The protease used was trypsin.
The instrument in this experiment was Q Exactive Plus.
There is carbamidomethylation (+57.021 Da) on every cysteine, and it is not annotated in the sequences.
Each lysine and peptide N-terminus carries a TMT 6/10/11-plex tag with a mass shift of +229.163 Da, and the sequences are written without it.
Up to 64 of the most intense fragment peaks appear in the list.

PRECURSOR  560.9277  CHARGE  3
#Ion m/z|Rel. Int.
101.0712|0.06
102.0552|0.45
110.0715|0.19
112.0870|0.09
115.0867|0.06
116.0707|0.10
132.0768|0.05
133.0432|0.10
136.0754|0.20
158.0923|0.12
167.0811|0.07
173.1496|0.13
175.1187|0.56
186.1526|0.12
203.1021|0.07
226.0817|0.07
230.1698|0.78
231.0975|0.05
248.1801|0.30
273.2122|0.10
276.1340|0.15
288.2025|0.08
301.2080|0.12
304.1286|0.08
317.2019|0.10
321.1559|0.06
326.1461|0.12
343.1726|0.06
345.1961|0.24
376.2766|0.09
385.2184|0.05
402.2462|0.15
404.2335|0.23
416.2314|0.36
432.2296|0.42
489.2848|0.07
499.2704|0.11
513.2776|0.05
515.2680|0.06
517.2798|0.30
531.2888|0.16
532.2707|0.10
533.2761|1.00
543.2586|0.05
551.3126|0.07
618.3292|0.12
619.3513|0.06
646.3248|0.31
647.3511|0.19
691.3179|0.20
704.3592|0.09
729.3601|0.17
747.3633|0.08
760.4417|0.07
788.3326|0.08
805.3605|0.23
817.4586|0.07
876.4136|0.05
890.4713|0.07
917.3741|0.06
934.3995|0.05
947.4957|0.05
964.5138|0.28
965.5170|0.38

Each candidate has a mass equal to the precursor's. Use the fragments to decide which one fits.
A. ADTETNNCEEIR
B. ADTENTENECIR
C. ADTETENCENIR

Answer: C
Matches (b and y ions) = 8 for A, 7 for B and 13 for C.

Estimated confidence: 99%
Annotated peaks: 102.0552 is E immonium; 112.0870 is R-NH3 immonium; 133.0432 is C(cam) immonium; 158.0923 is y1-NH3; 175.1187 is y1; 230.1698 is tag ion; 273.2122 is a1; 288.2025 is y2; 301.2080 is b1; 385.2184 is y3-NH3; 402.2462 is y3; 416.2314 is b2; 489.2848 is a3; 499.2704 is b3-H2O; 513.2776 is y4-H2O; 517.2798 is b3; 531.2888 is y4; 618.3292 is a4; 646.3248 is b4; 691.3179 is y5; 729.3601 is b5-H2O; 747.3633 is b5; 788.3326 is y6-NH3; 805.3605 is y6; 876.4136 is b6; 917.3741 is y7-NH3; 934.3995 is y7